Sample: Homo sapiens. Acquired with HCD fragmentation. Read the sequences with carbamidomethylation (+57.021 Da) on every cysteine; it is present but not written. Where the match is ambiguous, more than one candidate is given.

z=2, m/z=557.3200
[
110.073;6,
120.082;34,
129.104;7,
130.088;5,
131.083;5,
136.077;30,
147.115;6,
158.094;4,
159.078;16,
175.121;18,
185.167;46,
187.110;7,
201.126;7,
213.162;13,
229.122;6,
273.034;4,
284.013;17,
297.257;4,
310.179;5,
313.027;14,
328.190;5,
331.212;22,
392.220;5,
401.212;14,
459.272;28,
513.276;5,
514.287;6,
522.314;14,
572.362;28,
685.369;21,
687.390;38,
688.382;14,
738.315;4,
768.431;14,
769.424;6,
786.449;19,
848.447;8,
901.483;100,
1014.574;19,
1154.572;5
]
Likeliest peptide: VLDVDLQGVR
Confidence: near certain
Modified residues: none | Molecular formula: C48H84N14O16 | Theoretical neutral mass: 1112.6190 Da | Precursor error: +5.8 ppm | Share of listed intensity explained: 58% | Cleavages seen: 8 of 9 | From protein: Guanylate kinase (GUK1, Q16774) | Residues: 99-108 | Residues the ladder does not order: G8-V9
Fragment annotation: 901.483 y8, 185.167 a2, 687.390 y6, 459.272 y4, 572.362 y5, 331.212 y3, 1014.574 y9, 786.449 y7, 175.121 y1, 213.162 b2, 201.126 int. LD-CO, 229.122 int. LD, 769.424 y7-NH3, 310.179 b3-H2O, 328.190 b3, 158.094 y1-NH3